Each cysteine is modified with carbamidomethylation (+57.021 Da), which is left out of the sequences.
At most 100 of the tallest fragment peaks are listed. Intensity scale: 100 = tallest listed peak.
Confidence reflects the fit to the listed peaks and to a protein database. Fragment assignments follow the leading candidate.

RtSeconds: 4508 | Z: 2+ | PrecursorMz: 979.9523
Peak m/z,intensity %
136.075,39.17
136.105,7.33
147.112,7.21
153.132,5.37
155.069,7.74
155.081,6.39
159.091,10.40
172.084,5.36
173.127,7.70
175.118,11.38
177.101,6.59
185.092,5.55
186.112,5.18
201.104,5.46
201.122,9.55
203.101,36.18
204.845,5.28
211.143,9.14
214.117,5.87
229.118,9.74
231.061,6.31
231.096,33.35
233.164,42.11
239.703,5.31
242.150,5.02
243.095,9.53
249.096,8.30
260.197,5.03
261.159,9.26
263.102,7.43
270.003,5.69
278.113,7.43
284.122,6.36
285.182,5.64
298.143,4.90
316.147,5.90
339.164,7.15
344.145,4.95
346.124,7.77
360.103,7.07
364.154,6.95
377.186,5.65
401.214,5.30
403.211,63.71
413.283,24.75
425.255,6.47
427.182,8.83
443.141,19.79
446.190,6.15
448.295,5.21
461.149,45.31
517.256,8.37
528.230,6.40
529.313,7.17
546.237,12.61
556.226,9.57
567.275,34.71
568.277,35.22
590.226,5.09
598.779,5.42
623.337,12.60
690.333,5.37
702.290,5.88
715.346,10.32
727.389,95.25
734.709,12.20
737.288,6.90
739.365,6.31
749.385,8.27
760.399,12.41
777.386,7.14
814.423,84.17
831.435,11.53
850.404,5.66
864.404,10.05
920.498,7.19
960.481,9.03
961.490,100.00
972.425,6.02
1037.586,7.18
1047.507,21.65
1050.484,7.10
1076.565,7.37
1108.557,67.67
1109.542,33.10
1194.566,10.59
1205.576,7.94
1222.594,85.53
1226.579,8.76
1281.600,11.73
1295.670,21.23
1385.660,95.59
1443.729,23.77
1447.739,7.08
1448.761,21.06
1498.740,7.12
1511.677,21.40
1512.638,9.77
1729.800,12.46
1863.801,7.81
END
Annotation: 175.118 [y1], 403.211 [y3], 517.256 [y4], 727.389 [y6], 814.423 [y7], 961.490 [y8], 1108.557 [y9], 1222.594 [y10], 1385.660 [y11], 1498.740 [y12], 231.096 [b2], 346.124 [b3], 461.149 [b4], 737.288 [b6], 1205.576 [y10-17], 443.141 [b4-18], 556.226 [b5-18], 203.101 [a2], 185.092 [int(SP)], 201.122 [int(DI-28)], 211.143 [int(PL)], 229.118 [int(DI)], 231.061 [int(N[+0.9840]D)], 278.113 [int(YN)], 344.145 [int(N[+0.9840]DI)], 360.103 [int(EN[+0.9840]D)], 136.075 [immonium Y]
Rank 1: TEN[+0.9840]DIYNFFSPLNPMR [99%]
Elemental formula: C88H127N21O28S
Intensity explained: 54%
Bond coverage: 12 of 15
Measured neutral mass: 1957.890 Da
Stretches of unproven order: T1-E2, P11-L12, P14-M15

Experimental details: The sample was obtained from Homo sapiens. Steady-state SILAC comparison of autophagy-deficient (Atg5 knockout) and wild-type primary human fibroblasts. Heavy-labeled wild-type cells with vector were mixed 1:1 with unlabeled Atg5-/- cells from quiescent cultures, then fractionated and analyzed by LC-MS/MS. Conditions of this sample: run type: fraction series; material: primary fibroblasts, quiescent; genotype: mixed 1:1: Atg5 knockout and wild type with vector; method: SILAC 13C6 Arg/Lys heavy (wild type) vs light (Atg5-/-), high-pH fractionation, Q Exactive; silac mix: heavy wild type plus vector, light Atg5-/-; fraction: fraction 6. The experiment used HCD for fragmentation.